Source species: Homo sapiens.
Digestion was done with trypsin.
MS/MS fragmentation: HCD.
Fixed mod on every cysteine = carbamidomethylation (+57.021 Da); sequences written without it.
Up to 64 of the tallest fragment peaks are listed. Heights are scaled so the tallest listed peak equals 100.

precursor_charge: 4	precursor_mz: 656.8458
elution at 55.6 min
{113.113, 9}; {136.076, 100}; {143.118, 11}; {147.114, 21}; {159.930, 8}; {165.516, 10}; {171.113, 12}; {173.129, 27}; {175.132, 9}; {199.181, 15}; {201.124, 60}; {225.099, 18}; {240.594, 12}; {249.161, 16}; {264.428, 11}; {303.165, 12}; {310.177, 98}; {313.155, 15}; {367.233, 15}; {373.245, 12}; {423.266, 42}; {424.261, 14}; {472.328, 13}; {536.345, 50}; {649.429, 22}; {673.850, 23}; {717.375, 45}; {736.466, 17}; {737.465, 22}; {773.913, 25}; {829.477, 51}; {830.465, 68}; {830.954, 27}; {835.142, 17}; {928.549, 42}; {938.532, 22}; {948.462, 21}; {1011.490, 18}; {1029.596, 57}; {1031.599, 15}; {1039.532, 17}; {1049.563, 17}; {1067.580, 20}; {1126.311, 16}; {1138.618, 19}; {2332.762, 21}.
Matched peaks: 136.076 = immonium Y; 147.114 = y1; 173.129 = a2; 201.124 = b2; 225.099 = internal-SH; 310.177 = y2; 423.266 = y3; 536.345 = y4; 649.429 = y5; 673.850 = y12^2; 717.375 = y13^2; 736.466 = y6; 773.913 = y14^2; 830.465 = y15^2; 938.532 = y8; 1039.532 = y19-H2O^2; 1049.563 = y9-H2O; 1067.580 = y9; 1138.618 = y10
Best match: LSSLQEGSYLLSHAAEDSSLLIYK, probability 99%
Chemical formula: C117H186N28O40
Mass error: +6.1 ppm
Share of listed intensity explained: 59%
Protein match: Little elongation complex subunit 2 (ICE2, Q659A1)
Observed mass: 2623.354 Da